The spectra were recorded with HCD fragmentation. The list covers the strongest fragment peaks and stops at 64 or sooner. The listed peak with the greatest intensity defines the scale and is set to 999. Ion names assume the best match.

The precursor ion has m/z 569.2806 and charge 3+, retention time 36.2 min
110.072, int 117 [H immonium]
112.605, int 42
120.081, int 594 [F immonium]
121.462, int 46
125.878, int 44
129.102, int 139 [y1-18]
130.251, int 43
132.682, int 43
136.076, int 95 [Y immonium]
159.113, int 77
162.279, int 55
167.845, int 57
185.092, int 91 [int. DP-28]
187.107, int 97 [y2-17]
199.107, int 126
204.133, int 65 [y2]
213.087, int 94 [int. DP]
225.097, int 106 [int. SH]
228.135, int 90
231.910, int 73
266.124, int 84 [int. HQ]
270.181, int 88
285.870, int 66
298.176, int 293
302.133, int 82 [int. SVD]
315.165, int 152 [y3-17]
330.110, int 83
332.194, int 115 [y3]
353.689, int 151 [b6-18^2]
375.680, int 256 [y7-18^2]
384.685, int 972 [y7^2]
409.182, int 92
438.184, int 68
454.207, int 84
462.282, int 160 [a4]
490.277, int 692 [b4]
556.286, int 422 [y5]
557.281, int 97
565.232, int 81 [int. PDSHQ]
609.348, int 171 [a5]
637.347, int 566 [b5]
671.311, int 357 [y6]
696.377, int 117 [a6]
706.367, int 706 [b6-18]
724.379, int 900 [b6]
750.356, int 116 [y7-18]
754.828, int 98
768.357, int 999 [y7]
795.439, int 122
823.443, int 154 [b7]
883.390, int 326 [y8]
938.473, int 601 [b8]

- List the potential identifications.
  RLGYFSVDPDSHQGK 0.99

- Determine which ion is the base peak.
  m/z 768.357 corresponds to y7, i.e. the last 7 residues (PDSHQGK), charge 1+.

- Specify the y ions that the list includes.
  y2, y3, y5, y6, y7 and y8.

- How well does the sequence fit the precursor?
  Compared with the calculated m/z (569.2813), the error amounts to -1.2 ppm.